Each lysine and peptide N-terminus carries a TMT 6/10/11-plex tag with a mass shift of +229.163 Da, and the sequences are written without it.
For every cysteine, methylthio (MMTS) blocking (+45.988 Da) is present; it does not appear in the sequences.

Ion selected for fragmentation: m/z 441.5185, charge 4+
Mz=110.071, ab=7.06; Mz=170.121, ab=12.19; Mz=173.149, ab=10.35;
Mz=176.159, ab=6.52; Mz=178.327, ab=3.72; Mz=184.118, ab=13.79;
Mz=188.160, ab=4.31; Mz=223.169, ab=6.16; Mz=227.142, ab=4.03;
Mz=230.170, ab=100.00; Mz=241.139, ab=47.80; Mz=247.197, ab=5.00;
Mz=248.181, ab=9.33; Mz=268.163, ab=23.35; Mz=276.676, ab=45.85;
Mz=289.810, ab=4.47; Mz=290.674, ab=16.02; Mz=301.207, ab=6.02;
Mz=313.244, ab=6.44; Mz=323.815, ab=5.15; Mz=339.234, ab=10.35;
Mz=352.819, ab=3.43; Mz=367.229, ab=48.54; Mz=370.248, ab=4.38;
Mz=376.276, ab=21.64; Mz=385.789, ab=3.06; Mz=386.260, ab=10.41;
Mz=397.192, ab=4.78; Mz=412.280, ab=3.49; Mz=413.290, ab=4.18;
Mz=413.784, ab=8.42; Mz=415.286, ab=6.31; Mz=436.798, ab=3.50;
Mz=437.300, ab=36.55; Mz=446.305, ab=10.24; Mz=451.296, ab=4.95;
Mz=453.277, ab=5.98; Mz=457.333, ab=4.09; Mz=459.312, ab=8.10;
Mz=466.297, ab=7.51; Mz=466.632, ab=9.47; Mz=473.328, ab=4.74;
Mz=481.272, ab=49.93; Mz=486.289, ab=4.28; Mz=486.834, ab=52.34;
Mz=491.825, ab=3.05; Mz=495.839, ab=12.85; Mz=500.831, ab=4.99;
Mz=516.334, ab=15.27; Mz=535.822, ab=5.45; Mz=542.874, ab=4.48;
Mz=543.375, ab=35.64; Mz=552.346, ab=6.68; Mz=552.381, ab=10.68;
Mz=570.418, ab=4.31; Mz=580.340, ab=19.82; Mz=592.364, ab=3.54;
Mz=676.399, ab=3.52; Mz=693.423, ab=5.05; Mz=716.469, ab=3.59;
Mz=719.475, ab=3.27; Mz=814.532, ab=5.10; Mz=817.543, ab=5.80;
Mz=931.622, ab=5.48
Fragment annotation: 230.170 = cleaved tag, 486.834 = y5-H3PO4++, 481.272 = b2, 367.229 = b1, 241.139 = b2++, 437.300 = y4-H3PO4++, 543.375 = y6-H3PO4++, 376.276 = y1, 580.340 = b3, 290.674 = b3++, 516.334 = y3-H3PO4, 184.118 = b1++, 339.234 = a1, 459.312 = y2-H3PO4, 110.071 = immonium H, 552.346 = a3, 415.286 = int. KG, 453.277 = a2, 535.822 = y5++, 693.423 = b4, 570.418 = int. LVK, 486.289 = y4++, 457.333 = int. VK, 592.364 = y6++, 676.399 = b4-NH3
Peptide call: HNVLVKGT(ph)K (99%)
PTMs: phosphorylation on T8
Calculated monoisotopic mass: 1762.0475 Da
Backbone bonds with an ion: 6 of 8
Organism: Mus musculus
Order taken from the database: K6-T8

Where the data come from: Material from Mus musculus was analysed. Recorded for this sample: strain: C57BL/6J; material: quadriceps muscle; extract: TiO2 phosphopeptide enrichment (acetyl-lysine flow-through); sex: male; mixed groups: young, aged, aged + Corylin, pooled reference. The protease here was trypsin. MS used: Orbitrap Fusion Lumos.